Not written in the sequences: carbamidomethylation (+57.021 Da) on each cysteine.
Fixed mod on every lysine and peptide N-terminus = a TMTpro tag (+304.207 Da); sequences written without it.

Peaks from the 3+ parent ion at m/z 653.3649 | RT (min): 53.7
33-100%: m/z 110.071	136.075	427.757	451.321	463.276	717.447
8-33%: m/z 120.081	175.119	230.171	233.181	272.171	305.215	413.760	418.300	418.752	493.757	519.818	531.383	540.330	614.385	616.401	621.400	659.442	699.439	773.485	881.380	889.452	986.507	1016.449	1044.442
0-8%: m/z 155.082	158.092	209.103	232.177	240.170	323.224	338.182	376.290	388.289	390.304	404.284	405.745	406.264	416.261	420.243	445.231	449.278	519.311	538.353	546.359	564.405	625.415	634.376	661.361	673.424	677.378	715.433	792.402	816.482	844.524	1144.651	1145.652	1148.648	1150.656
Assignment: LLQNAQPPMVTNTAR
Chance of being right: 0.99
Modifications: only the fixed ones
Formula: C78[13C]7H145N23[15N]2O25S
Theoretical neutral mass: 1957.0740 Da
Bond coverage: 10 of 14
Taxon: Homo sapiens
Labelled peaks: 986.507 is y9, 418.300 is b1, 175.119 is y1, 531.383 is b2, 305.215 is cleaved tag, 889.452 is y8, 659.442 is b3, 773.485 is b4, 493.757 is y9^2, 792.402 is y7, 661.361 is y6, 158.092 is y1-NH3, 390.304 is a1, 844.524 is b5, 445.231 is y8^2

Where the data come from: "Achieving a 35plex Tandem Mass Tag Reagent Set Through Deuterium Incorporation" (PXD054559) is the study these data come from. Taxonomy: Homo sapiens. Recorded for this sample: material: cells. Protease used: trypsin. Precursors were fragmented using HCD.